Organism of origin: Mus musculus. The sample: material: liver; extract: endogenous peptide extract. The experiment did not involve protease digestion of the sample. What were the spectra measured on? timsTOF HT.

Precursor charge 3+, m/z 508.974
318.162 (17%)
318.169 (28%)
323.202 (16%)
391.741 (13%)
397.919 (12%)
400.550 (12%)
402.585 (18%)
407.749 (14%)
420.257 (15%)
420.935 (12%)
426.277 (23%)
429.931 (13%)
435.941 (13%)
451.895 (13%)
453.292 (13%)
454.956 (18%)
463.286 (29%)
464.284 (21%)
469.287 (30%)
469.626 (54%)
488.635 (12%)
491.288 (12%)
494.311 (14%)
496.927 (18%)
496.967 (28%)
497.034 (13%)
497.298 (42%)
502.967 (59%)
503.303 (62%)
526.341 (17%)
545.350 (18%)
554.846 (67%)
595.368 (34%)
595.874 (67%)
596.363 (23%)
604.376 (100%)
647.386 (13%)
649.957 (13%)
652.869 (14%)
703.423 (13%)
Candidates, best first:
  QLRKHFGIKVPTT, 90%
Molecular formula: C70H117N21O17
Calculated mass: 1523.8936 Da
Explained intensity: 40%
Species: Mus musculus
Neutral mass: 1523.900 Da
Residues whose order the peaks leave open: Q1-K4, H5-K9, P11-T12
Peak annotations:
318.162 (17%) (unassigned)
318.169 (28%) (y3)
323.202 (16%) (b5-H2O++)
391.741 (13%) (unassigned)
397.919 (12%) (unassigned)
400.550 (12%) (unassigned)
402.585 (18%) (unassigned)
407.749 (14%) (unassigned)
420.257 (15%) (unassigned)
420.935 (12%) (unassigned)
426.277 (23%) (unassigned)
429.931 (13%) (unassigned)
435.941 (13%) (unassigned)
451.895 (13%) (unassigned)
453.292 (13%) (unassigned)
454.956 (18%) (unassigned)
463.286 (29%) (unassigned)
464.284 (21%) (unassigned)
469.287 (30%) (unassigned)
469.626 (54%) (unassigned)
488.635 (12%) (unassigned)
491.288 (12%) (y9-H2O++)
494.311 (14%) (unassigned)
496.927 (18%) (unassigned)
496.967 (28%) (unassigned)
497.034 (13%) (unassigned)
497.298 (42%) (unassigned)
502.967 (59%) (precursor-H2O+++)
503.303 (62%) (precursor-NH3+++)
526.341 (17%) (b4)
545.350 (18%) (unassigned)
554.846 (67%) (b9++)
595.368 (34%) (b10-H2O++)
595.874 (67%) (unassigned)
596.363 (23%) (unassigned)
604.376 (100%) (b10++)
647.386 (13%) (unassigned)
649.957 (13%) (unassigned)
652.869 (14%) (unassigned)
703.423 (13%) (b12++)